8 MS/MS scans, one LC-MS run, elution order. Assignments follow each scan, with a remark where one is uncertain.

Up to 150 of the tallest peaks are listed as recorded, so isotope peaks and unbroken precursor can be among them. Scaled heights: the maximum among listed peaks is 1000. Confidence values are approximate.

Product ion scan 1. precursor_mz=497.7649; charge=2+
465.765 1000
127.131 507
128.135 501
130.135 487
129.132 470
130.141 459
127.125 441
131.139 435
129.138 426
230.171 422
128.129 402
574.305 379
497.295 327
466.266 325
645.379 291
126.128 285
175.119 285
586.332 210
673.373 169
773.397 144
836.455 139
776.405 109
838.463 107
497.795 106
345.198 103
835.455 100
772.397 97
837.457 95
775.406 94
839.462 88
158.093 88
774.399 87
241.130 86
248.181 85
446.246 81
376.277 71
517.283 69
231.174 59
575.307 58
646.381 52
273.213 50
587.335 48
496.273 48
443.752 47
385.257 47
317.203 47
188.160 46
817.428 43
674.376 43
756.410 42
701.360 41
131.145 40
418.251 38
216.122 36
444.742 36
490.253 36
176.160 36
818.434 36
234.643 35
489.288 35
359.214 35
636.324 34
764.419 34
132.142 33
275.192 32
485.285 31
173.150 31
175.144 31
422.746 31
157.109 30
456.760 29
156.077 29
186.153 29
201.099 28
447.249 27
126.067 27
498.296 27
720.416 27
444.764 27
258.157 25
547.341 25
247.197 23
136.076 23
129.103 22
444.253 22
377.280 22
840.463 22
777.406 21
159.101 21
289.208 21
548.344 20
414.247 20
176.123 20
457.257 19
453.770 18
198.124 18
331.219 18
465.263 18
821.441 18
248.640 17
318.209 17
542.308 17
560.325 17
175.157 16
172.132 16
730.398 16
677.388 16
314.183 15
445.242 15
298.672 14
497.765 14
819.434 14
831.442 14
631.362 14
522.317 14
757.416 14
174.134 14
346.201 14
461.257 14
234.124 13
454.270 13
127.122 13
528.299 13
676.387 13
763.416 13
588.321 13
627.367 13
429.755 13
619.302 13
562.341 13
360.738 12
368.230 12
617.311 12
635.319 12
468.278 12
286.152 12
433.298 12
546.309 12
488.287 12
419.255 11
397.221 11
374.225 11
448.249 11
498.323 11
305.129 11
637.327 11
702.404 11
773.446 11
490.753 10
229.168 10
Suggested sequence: (+229.16)-DTAGVM(+15.99)R
ID confidence: fair, 65%
Peak labels: 126.128 tag reporter | 127.122 tag reporter | 127.125 tag reporter | 127.131 tag reporter | 128.129 tag reporter | 128.135 tag reporter | 129.132 tag reporter | 129.138 tag reporter | 130.135 tag reporter | 130.141 tag reporter | 131.139 tag reporter | 131.145 tag reporter | 132.142 tag reporter 13C | 157.109 y1-H2O | 158.093 y1-NH3 | 175.119 y1 | 176.123 y1 13C | 230.171 cleaved tag | 231.174 cleaved tag 13C | 258.157 y2-CH4SO | 305.129 y2-NH3 | 317.203 a1 | 318.209 a1 13C | 345.198 b1 | 346.201 b1 13C | 414.247 y4-CH4SO | 418.251 a2 | 419.255 a2 13C | 446.246 b2 | 447.249 b2 13C | 448.249 b2 13C2 | 465.765 precursor-CH4SO++ | 466.266 precursor-CH4SO++ 13C | 485.285 y5-CH4SO | 489.288 a3 | 497.765 precursor++ | 517.283 b3 | 546.309 a4 | 574.305 b4 | 575.307 b4 13C | 586.332 y6-CH4SO | 587.335 y6-CH4SO 13C | 645.379 a5 | 646.381 a5 13C | 673.373 b5 | 674.376 b5 13C | 756.410 b6-CH4SO | 757.416 b6-CH4SO 13C

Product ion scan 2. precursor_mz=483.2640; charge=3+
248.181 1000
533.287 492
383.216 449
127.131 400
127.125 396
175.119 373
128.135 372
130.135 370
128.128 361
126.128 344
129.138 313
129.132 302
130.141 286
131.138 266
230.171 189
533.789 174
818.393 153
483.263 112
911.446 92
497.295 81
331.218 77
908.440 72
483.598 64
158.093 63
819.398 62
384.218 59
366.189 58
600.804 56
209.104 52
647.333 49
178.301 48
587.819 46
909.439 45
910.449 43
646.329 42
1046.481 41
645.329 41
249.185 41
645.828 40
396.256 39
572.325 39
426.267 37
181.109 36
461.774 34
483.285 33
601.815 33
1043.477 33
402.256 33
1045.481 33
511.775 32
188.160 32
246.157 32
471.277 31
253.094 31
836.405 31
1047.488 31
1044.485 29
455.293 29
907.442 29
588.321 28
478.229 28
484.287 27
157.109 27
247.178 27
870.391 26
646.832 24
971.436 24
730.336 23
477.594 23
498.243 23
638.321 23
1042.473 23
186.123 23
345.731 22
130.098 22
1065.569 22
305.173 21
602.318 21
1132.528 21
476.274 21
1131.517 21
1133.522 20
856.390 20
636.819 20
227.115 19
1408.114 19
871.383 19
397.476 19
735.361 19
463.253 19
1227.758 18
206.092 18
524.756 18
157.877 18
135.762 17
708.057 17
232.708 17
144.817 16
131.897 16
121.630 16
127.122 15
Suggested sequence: no reliable match

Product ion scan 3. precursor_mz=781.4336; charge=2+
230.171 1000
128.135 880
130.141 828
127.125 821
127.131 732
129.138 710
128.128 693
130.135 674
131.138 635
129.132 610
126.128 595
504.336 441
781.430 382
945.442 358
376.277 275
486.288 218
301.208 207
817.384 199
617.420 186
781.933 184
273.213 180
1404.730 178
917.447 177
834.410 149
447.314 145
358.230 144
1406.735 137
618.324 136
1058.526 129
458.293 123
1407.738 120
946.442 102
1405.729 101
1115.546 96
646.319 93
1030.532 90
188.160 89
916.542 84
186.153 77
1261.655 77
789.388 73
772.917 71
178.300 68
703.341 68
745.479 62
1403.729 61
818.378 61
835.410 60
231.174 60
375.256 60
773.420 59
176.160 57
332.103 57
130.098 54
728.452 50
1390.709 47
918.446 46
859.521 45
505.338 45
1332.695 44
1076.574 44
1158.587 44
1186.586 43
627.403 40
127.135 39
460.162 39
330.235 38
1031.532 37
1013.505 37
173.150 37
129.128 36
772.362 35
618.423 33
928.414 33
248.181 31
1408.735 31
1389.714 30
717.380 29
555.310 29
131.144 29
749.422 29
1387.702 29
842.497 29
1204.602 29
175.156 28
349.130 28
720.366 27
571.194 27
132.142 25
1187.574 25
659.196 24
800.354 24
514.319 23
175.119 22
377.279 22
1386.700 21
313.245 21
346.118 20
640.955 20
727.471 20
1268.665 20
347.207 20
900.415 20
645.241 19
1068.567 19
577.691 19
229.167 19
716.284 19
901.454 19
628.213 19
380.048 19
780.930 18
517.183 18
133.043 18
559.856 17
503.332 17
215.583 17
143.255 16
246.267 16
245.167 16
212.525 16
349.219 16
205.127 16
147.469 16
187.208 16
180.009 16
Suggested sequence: unknown

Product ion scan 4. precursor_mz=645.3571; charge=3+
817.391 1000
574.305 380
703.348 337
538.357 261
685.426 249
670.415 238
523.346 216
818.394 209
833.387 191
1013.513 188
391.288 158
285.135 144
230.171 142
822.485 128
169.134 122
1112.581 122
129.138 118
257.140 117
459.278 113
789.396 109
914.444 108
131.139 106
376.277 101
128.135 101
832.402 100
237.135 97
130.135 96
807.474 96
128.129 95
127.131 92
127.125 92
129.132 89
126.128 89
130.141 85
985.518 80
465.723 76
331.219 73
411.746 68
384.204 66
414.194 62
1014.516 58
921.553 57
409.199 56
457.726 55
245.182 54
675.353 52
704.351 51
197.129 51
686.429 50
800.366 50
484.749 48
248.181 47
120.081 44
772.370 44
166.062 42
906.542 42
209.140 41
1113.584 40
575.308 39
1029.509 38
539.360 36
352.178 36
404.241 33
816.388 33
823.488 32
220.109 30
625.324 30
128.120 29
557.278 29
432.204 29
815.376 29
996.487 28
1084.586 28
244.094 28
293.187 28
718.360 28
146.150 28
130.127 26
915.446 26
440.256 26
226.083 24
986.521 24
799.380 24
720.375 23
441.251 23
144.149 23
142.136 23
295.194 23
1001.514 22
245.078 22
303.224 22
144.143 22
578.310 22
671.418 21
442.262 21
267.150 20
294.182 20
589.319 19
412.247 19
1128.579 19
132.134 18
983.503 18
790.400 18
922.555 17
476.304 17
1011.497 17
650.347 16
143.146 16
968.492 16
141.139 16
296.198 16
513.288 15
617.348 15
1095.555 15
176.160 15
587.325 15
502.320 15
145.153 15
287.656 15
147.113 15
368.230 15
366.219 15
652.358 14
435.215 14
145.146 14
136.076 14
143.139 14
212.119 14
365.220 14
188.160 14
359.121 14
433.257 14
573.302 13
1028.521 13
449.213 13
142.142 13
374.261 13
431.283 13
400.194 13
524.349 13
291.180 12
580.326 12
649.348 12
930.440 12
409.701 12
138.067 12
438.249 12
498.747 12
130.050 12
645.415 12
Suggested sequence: none found

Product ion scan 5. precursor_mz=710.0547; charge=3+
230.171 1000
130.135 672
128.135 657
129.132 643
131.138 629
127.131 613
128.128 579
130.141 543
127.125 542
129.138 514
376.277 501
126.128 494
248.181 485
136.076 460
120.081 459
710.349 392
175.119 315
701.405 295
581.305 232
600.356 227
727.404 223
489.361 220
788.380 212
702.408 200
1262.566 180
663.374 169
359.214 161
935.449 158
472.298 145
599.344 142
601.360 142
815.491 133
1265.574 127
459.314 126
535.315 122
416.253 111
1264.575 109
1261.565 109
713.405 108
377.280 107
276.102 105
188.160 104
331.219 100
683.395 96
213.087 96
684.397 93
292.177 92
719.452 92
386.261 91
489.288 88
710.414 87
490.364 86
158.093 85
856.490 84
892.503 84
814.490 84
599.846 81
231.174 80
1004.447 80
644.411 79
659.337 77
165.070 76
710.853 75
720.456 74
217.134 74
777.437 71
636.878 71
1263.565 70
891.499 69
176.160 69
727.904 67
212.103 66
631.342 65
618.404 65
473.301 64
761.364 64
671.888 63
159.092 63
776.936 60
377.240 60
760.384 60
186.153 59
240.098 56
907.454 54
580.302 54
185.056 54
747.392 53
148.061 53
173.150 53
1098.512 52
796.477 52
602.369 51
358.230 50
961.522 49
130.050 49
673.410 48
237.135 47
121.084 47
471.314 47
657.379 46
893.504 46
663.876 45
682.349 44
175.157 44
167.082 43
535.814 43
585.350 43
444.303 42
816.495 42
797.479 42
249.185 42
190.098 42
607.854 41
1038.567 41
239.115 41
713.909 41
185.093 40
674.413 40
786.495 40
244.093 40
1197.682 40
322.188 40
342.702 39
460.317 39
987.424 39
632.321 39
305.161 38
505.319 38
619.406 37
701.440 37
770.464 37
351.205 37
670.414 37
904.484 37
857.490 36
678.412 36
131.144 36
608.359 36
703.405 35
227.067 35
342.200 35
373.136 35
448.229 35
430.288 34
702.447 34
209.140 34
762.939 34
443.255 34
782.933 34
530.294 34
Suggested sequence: none found

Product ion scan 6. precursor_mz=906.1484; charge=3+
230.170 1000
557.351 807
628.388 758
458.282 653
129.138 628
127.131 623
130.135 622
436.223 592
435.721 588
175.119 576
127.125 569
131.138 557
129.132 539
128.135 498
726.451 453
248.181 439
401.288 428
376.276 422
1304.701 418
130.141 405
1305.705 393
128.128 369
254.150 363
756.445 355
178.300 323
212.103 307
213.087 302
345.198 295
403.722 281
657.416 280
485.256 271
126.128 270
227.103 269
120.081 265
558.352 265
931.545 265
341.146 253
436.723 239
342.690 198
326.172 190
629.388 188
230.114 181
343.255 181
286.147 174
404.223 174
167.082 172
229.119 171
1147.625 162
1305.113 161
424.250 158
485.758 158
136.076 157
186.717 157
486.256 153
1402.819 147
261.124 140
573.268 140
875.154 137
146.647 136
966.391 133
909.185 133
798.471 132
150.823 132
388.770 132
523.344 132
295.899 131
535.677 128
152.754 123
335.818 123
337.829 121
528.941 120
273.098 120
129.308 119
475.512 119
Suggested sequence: (+229.16)-DLVAQTSQPDQPNYGFPLDLLR
ID confidence: good, 90%
Modified residues: a TMT 6/10/11-plex tag on the N-terminus
Theoretical neutral mass: 2715.4071 Da
Backbone bonds with an ion: 9 of 21
Protein's organism: Mus musculus
Residues whose order the peaks leave open: T6-Q11, P12-F16, P17-D19
Peak labels: 120.081 imm. F | 126.128 tag reporter | 127.125 tag reporter | 127.131 tag reporter | 128.128 tag reporter | 128.135 tag reporter | 129.132 tag reporter | 129.138 tag reporter | 130.135 tag reporter | 130.141 tag reporter | 131.138 tag reporter | 136.076 imm. Y | 175.119 y1 | 230.170 cleaved tag | 326.172 internal-PLD | 341.146 internal-QPD | 345.198 b1 | 401.288 y3 | 458.282 b2 | 557.351 b3 | 558.352 b3 13C | 628.388 b4 | 629.388 b4 13C | 726.451 y6 | 756.445 b5 | 1304.701 y11 | 1305.705 y11 13C

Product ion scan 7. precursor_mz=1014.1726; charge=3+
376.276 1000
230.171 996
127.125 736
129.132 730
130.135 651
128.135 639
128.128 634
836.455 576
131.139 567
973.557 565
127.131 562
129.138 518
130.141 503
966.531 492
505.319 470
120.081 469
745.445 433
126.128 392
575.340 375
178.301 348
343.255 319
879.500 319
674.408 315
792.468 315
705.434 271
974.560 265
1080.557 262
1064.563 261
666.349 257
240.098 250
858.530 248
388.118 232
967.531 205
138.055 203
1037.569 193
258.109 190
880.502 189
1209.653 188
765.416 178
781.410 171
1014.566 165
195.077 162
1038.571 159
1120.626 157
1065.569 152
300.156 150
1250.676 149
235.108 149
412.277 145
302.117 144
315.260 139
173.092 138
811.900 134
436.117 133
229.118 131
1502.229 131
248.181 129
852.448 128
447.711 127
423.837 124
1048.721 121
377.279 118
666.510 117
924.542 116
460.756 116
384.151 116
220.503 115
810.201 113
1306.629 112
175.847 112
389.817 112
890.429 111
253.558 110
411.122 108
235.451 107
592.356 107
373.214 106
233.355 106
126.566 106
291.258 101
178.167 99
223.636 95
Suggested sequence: none found

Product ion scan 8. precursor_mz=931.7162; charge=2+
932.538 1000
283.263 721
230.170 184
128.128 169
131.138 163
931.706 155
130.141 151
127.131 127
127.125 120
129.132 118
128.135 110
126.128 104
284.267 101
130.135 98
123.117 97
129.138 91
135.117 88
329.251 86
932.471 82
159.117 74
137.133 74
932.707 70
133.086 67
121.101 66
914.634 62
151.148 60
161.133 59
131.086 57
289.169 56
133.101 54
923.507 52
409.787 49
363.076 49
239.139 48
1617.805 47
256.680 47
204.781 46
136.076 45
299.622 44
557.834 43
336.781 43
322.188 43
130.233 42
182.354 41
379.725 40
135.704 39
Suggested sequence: none found

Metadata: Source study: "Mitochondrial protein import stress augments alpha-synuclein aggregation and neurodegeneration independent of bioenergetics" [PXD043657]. Taxon: Mus musculus. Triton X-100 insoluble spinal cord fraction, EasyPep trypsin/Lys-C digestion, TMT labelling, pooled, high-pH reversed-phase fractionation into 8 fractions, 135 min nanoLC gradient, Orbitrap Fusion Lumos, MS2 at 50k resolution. The digesting enzyme was trypsin. These spectra were measured on Orbitrap Fusion Lumos.